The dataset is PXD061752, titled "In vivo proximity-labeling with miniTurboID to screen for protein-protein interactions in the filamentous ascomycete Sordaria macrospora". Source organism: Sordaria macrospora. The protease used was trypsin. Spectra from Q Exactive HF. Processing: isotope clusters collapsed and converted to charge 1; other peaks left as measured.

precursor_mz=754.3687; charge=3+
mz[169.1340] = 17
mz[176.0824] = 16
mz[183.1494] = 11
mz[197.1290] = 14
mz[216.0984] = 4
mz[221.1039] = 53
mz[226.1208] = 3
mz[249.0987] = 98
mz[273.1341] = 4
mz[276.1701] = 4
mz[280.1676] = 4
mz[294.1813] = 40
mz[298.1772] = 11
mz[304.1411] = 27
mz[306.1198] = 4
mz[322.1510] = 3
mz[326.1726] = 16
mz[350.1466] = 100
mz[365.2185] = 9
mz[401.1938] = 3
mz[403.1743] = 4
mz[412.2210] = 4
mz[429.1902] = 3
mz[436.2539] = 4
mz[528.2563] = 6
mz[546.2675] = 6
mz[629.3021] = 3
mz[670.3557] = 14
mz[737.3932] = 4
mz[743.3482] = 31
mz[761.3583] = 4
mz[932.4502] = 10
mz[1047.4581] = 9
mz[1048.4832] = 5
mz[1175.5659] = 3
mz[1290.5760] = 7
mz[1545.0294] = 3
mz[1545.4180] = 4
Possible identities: {"[-17.0265]-QHTPVTNPLDKDFDYAAAFK": "confident, 99%"}
Modifications: cyclisation to pyroglutamate on the N-terminus; Monoisotopic mass: 2260.0800 Da; Explained intensity: 82%; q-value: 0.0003; Protein match: Catalase-peroxidase (katG, A0A8S8ZXI8); Location: 33-52; Observed mass: 2260.084 Da; Order taken from the database: Q1-H2, P4-V5, T6-N7, P8-D10, K11-D12, F13-D14, Y15-A16, F19-K20
Peak annotations: 294.1813 = y2 | 365.2185 = y3 | 436.2539 = y4 | 670.3557 = y6 | 932.4502 = y8 | 1175.5659 = y10 | 249.0987 = b2 | 350.1466 = b3 | 546.2675 = b5 | 761.3583 = b7 | 276.1701 = y2-H2O | 429.1902 = b4-H2O | 528.2563 = b5-H2O | 629.3021 = b6-H2O | 743.3482 = b7-H2O | 221.1039 = a2 | 322.1510 = a3 | 169.1340 = internal PV-CO | 197.1290 = internal PV | 216.0984 = internal TN | 280.1676 = internal TPV-H2O | 298.1772 = internal TPV | 326.1726 = internal PLD | 412.2210 = internal PVTN